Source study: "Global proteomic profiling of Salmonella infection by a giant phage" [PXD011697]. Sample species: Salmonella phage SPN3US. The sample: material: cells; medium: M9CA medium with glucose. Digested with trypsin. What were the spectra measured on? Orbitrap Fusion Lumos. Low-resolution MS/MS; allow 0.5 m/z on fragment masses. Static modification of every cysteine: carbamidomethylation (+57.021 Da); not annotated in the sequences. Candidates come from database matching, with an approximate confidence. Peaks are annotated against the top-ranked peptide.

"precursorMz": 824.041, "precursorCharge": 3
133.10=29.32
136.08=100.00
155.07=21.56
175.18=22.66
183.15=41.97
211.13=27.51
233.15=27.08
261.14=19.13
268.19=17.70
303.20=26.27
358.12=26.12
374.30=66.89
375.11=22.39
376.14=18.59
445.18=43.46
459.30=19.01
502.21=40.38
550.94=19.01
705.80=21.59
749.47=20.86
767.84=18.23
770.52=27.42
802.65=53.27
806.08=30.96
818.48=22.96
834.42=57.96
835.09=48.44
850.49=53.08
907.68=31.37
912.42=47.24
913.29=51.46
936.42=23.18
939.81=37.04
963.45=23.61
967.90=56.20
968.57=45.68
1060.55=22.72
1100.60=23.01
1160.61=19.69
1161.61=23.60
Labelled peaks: 136.08 imm(Y), 834.42 y14++, 967.90 y17++, 850.49 y7, 913.29 b9-H2O, 939.81 y16++, 806.08 y13++, 770.52 y12++, 303.20 y2, 358.12 b3-H2O, 963.45 y8, 1100.60 y9, 1060.55 b10, 175.18 y1, 705.80 y11++, 749.47 y6, 550.94 y9++ or y14-H2O+++
Peptide: [Gln->pyro-Glu]-QTYCGPIGAEYM[Oxidation]HITSTEEKR
Reliability: confident, 99%
Molecular formula: C105H160N28O37S2
Monoisotopic mass: 2469.0941 Da
Intensity explained: 46%
Precursor neutral mass: 2469.101 Da
Stretches of unproven order: Q1-C4, P6-I7, Y11-M12, S16-E19